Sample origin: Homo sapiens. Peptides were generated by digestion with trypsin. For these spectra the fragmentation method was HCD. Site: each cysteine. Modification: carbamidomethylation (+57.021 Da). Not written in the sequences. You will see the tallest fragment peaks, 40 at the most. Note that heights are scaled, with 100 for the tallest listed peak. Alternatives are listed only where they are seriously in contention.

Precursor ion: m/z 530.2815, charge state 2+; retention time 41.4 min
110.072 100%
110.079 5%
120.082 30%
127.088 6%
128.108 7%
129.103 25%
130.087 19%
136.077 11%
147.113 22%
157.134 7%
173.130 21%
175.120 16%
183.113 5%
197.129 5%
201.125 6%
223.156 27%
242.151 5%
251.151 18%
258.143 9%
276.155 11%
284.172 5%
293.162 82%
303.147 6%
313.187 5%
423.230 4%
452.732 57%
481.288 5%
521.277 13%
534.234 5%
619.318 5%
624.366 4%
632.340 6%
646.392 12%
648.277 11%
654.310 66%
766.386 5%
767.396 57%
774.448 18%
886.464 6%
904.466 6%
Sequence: (+42.01)-IHIGSSFEK
Estimated confidence: high
Matched intensity: 76% | Protein: Carboxypeptidase B2 (CPB2, Q96IY4) | Residues: 147-155 | Taxon: Homo sapiens | Neutral mass: 1058.548 Da
Peak annotations: y1 at 147.113 | y2 at 276.155 | y3 at 423.230 | y6 at 654.310 | y7 at 767.396 | y8²⁺ at 452.732 | b2 at 293.162 | y1-H2O at 129.103 | y1-NH3 at 130.087 | y2-H2O at 258.143 | b6-H2O at 619.318 | b7-H2O at 766.386 | a1 at 128.108 | p-H2O²⁺ at 521.277 | int HI-CO at 223.156 | int HI at 251.151 | immonium H at 110.072 | immonium F at 120.082